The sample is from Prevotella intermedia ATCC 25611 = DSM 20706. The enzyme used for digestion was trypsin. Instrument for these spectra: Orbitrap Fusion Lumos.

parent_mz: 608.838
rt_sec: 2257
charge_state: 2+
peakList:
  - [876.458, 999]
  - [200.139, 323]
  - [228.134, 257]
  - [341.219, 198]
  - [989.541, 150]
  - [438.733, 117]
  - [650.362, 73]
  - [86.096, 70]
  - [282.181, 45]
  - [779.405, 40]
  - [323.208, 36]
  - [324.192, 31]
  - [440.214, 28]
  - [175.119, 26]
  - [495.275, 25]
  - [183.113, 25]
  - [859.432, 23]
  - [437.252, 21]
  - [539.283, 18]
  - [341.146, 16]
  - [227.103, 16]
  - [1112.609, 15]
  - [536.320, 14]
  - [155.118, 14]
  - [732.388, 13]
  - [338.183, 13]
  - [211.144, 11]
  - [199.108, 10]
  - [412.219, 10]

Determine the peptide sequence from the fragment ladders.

Precursor record: m/z 608.838 | charge 2+ | neutral mass 1215.661 Da.

y ladder as read from the C-terminus, with water plus a proton (19.018) as the base:
y1 175.119: +156.101 = R
y2 338.183: +163.064 = Y
y3 437.252: +99.069 = V
y4 536.320: +99.068 = V
y5 650.362: +114.042 = N
y6 779.405: +129.043 = E
y7 876.458: +97.053 = P
y8 989.541: +113.083 = L/I
Remainder from the last y ion to MH+: 227.13 = a mass that would fit A + R, or L/I + N, or Q + V

b series, reading in from the N-terminus, initial value a proton (1.007):
b2 228.134: +227.127 = a mass that would fit A + R, or L/I + N, or Q + V
b3 341.219: +113.085 = L/I

The steps fix [gap 227.127]LPENVVYR, where a mass stands for residues that they leave open. Each L may be isoleucine.

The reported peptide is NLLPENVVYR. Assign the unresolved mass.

227.127 Da is NL, whose residues add up to 227.127.
Calculated mass 1215.661 Da; observed 1215.661 Da.

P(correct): 99%
Annotation: {"y7": 876.458, "a2": 200.139, "b2": 228.134, "b3": 341.219, "y8": 989.541, "y7^2+": 438.733, "y5": 650.362, "immonium L/I": 86.096, "y6": 779.405, "b3-H2O": 323.208, "b3-NH3": 324.192, "int PENV": 440.214, "y1": 175.119, "y8^2+": 495.275, "y7-NH3": 859.432, "y3": 437.252, "int PENVV": 539.283, "int PEN": 341.146, "int PE": 227.103, "y4": 536.320, "y2": 338.183, "int LP": 211.144, "int PE-CO": 199.108}